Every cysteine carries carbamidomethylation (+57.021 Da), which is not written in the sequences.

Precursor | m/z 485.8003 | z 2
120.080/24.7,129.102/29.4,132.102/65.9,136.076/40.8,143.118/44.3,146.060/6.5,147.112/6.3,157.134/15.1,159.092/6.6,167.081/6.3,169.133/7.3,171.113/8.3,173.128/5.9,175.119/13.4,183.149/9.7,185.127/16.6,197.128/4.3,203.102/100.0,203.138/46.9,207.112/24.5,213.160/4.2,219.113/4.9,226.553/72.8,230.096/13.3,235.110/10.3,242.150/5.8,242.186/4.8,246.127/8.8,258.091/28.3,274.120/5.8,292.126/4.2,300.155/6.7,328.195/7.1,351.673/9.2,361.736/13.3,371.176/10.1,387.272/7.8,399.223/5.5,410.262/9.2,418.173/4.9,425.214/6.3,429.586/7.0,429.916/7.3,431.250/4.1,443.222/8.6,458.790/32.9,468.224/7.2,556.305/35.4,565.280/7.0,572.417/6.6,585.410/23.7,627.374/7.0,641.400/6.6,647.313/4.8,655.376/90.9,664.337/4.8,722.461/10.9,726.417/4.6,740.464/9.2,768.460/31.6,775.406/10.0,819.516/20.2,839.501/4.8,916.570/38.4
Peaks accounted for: 132.102 = y1, 203.138 = y2, 328.195 = b3, 443.222 = b4, 556.305 = b5, 655.376 = b6, 768.460 = b7, 839.501 = b8, 185.127 = y2-18, 425.214 = b4-18, 740.464 = a7, 300.155 = internal-ADI, 399.223 = internal-ADIV
Ranking:
#1 KQADIVIAL (near certain, 99%)
Monoisotopic mass: 969.5859 Da | Mass error: +0.2 ppm | Cleavages seen: 6 of 8 | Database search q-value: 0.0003 | Protein's organism: Fervidobacterium changbaicum | Observed mass: 969.586 Da | Order not fixed by the main ion series: K1-A3

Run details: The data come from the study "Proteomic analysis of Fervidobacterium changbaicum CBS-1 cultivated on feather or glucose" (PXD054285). This one is from Fervidobacterium changbaicum. Experimental condition: strain: CBS-1; genome: CP026721. Protein digestion was performed with trypsin. Recorded on Orbitrap Exploris 480.